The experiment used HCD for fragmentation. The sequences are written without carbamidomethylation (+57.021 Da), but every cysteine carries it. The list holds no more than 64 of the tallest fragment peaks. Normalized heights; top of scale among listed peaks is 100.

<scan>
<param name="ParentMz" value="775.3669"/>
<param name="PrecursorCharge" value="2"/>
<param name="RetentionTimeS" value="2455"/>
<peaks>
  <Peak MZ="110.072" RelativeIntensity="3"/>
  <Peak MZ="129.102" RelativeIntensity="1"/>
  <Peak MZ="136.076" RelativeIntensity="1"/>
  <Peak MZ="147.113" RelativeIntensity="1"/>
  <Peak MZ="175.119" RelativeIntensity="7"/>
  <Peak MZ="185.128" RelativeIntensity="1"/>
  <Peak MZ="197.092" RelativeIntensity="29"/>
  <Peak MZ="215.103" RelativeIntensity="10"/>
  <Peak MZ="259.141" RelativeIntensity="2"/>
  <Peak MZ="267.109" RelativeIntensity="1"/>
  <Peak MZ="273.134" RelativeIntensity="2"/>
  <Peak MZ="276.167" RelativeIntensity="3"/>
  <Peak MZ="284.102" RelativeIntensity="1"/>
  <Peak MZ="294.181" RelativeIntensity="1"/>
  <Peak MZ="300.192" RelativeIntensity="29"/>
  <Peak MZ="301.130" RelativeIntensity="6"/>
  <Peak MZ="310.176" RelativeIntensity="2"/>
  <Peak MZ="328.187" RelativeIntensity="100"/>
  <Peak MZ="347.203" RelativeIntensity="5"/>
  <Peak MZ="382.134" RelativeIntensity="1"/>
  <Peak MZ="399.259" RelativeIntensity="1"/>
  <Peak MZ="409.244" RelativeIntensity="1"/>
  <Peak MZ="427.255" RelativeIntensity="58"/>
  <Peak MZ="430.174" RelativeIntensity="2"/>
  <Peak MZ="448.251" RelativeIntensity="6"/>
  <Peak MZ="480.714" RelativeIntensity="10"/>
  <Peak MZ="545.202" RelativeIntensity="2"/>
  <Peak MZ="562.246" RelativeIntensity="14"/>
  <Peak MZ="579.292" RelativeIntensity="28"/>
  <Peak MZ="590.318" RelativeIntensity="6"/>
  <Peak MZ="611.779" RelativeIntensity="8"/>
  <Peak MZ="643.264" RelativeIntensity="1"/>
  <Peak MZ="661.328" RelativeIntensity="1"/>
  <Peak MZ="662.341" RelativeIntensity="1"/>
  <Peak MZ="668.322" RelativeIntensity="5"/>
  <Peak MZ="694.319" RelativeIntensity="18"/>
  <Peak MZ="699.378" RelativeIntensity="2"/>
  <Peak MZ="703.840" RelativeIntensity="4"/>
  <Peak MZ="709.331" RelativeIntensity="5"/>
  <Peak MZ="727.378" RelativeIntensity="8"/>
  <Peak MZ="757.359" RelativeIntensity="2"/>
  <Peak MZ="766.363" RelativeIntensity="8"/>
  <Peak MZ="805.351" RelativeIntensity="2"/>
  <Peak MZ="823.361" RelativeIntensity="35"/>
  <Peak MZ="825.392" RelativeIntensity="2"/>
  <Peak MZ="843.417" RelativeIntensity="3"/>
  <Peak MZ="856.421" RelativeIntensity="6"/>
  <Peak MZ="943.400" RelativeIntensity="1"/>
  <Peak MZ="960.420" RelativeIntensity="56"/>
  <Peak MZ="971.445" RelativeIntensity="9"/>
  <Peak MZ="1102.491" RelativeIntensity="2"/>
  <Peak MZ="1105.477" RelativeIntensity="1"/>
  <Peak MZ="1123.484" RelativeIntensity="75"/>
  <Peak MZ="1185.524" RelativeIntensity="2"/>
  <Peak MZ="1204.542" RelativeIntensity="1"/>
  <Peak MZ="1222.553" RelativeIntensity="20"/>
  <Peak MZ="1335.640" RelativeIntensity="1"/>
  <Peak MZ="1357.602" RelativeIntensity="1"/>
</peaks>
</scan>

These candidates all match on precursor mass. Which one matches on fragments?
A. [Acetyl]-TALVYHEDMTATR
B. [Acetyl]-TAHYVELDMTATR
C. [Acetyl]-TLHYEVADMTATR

The peptide is [Acetyl]-TALVYHEDMTATR (A).

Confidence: firm
Peak assignments: {"175.119": "y1", "276.167": "y2", "347.203": "y3", "448.251": "y4", "579.292": "y5", "694.319": "y6", "823.361": "y7", "960.420": "y8", "480.714": "y8(2+)", "1123.484": "y9", "562.246": "y9(2+)", "1222.553": "y10", "611.779": "y10(2+)", "1335.640": "y11", "668.322": "y11(2+)", "703.840": "y12(2+)", "215.103": "b2", "328.187": "b3", "427.255": "b4", "590.318": "b5", "727.378": "b6", "856.421": "b7", "971.445": "b8", "1102.491": "b9", "259.141": "y2-17", "805.351": "y7-18", "943.400": "y8-17", "1105.477": "y9-18", "1204.542": "y10-18", "197.092": "b2-18", "310.176": "b3-18", "409.244": "b4-18", "1185.524": "b10-18", "1357.602": "b12-18", "300.192": "a3", "399.259": "a4", "699.378": "a6", "766.363": "precursor-18(2+)", "185.128": "int. AL", "267.109": "int. HE", "273.134": "int. YH-28", "301.130": "int. YH", "382.134": "int. HED", "430.174": "int. YHE", "545.202": "int. YHED", "110.072": "imm. H", "136.076": "imm. Y"}